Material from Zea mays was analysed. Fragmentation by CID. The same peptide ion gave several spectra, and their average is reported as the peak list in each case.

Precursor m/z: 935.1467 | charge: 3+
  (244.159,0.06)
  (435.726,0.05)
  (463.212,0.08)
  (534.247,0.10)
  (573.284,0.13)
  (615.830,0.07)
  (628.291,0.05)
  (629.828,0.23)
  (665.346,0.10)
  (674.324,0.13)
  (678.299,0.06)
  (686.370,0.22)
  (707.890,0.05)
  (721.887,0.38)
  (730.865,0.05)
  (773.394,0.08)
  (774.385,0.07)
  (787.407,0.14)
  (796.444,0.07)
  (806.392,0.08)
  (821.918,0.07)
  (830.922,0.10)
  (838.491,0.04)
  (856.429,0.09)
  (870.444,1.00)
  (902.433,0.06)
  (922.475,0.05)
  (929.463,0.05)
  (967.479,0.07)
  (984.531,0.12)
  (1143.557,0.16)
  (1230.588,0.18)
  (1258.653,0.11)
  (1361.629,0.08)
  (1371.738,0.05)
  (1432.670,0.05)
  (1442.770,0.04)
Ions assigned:
y2 244.159
y5 573.284
y6 674.324
y7 773.394
y8 870.444
y8++ 435.726
y10 1143.557
y11 1230.588
y12 1361.629
y13 1432.670
b4 463.212
b5 534.247
b7 678.299
b8 806.392
b12 1258.653
b12++ 629.828
b13 1371.738
b13++ 686.370
b14 1442.770
b14++ 721.887
b15++ 787.407
b16++ 830.922
b18++ 967.479
b16-H2O++ 821.918
b17-NH3++ 902.433
precursor-NH3+++ 929.463
y7 M+1 774.385
Likeliest peptide: YGLEAGSKPELLIAMSC[Carbamidomethyl]LPVTEAEPK (99%)
Modified residues: carbamidomethylation on C17
Formula: C124H203N29O40S2
Residues whose order the peaks leave open: Y1-E4, G6-S7, P9-L12, C17-L18, E22-E24, P25-K26